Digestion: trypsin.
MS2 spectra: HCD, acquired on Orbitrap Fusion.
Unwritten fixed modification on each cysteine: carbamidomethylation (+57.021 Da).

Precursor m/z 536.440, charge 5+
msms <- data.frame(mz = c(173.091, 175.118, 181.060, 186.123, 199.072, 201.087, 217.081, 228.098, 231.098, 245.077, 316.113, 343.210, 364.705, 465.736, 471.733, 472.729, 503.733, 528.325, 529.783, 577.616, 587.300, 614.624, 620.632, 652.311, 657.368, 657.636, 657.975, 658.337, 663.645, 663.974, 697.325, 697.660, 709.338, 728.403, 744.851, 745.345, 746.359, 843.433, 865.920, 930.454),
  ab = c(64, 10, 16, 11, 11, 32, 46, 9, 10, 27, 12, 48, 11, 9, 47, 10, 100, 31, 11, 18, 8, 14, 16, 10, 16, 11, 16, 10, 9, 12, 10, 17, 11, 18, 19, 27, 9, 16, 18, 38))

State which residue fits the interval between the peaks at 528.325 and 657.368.
Peak-to-peak difference 129.043; matches glutamate (E), residue mass 129.043.

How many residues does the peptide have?
26 residues long.

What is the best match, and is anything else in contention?
1. AEDEGSTEEGGKADEDKSDAEGKPAR (99%)

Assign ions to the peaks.
175.118 (y1 +R), 343.210 (y3 +PA), 528.325 (y5 +GK), 657.368 (y6 +E), 728.403 (y7 +A), 364.705 (y7 2+), 843.433 (y8 +D), 930.454 (y9 +S), 465.736 (y9 2+), 529.783 (y10 2+ +K), 587.300 (y11 2+ +D), 709.338 (y13 2+ +DE), 744.851 (y14 2+ +A), 865.920 (y17 2+ +GGK), 577.616 (y17 3+), 620.632 (y18 3+ +E), 663.645 (y19 3+ +E), 697.325 (y20 3+ +T), 745.345 (y22 3+ +GS), 201.087 (b2 +AE), 316.113 (b3 +D), 173.091 (a2), 186.123 (int(GK)), 217.081 (int(ED-CO)), 231.098 (int(TE)), 245.077 (int(ED)), 663.974 (y19 3+ 13C), 697.660 (y20 3+ 13C)

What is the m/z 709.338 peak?
The m/z 709.338 peak is y13 2+, meaning the last 13 residues (DEDKSDAEGKPAR), charge 2+.